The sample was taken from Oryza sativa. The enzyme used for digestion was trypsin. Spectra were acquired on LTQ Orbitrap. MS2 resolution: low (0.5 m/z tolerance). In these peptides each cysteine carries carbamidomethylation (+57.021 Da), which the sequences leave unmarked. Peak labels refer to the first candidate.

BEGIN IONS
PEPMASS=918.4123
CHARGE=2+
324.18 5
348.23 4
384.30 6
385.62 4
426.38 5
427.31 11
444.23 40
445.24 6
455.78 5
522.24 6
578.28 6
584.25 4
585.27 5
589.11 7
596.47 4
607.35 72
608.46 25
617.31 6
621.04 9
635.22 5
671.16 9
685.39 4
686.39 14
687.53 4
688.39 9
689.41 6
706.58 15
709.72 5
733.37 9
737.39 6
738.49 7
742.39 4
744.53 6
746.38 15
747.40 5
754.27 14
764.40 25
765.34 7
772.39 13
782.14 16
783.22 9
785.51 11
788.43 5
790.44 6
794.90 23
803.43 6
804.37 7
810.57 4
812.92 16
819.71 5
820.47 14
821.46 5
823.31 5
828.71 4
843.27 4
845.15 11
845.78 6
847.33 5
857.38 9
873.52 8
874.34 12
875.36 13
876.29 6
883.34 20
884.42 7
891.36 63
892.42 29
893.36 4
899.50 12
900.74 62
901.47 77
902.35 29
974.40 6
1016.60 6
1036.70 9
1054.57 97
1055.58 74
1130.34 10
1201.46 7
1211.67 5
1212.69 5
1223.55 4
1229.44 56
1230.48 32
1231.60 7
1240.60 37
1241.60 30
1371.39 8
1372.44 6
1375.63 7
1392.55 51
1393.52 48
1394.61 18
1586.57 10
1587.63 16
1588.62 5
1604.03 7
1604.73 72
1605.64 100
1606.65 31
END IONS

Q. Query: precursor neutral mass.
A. Using (m/z − 1.00728) × 2, the mass is 1834.810 Da.

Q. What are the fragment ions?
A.
mz,ion
444.23,y4
607.35,y5
706.58,y6
820.47,y7
1054.57,y9
1240.60,y10
621.04,y10(2+)
686.39,y11(2+)
845.15,y14(2+)
782.14,b6
1016.60,b8
1130.34,b9
1229.44,b10
1392.55,b11
1604.73,b13
427.31,y4-NH3
688.39,y6-H2O
803.43,y7-NH3
899.50,y8-H2O
1223.55,y10-NH3
785.51,y13-H2O(2+)
578.28,b5-H2O
764.40,b6-H2O
901.47,b7-H2O
1211.67,b10-H2O
1375.63,b11-NH3
1586.57,b13-H2O
754.27,a6
1587.63,y13 or b13-NH3
445.24,y4 iso1
608.46,y5 iso1
765.34,b6-H2O iso1
783.22,b6 iso1
821.46,y7 iso1
902.35,b7-H2O iso1
1055.58,y9 iso1
1230.48,b10 iso1
1241.60,y10 iso1
1393.52,b11 iso1

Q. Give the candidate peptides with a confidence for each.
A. FTSEMWHPNVYPDGR
Chance of being right: 0.99

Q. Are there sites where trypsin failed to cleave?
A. No, none.